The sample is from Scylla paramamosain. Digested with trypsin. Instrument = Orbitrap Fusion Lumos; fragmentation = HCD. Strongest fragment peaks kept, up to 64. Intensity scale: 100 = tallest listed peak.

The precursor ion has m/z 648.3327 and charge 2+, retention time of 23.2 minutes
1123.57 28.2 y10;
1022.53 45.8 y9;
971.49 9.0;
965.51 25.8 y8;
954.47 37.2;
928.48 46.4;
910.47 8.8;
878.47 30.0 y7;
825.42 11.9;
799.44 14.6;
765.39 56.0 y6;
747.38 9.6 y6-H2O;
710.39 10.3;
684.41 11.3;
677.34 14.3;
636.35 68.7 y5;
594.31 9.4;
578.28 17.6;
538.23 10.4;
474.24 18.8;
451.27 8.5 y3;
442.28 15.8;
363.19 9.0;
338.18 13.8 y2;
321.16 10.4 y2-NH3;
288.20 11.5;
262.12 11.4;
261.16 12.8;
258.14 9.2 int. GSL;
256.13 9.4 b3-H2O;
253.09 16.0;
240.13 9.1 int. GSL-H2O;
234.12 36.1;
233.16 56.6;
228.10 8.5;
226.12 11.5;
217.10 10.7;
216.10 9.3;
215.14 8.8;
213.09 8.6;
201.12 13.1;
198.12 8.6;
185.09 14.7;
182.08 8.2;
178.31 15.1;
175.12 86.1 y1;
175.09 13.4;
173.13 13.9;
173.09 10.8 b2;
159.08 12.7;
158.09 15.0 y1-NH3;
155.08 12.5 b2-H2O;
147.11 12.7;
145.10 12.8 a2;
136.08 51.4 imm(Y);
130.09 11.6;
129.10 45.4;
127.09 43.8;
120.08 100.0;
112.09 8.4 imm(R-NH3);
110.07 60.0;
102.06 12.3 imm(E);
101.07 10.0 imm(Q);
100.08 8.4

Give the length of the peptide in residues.
A total of 12 residues.

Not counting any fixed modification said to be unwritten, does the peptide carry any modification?
Modifications to report: none.

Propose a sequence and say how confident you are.
ATTGSLEGQLYR, very strong, 99%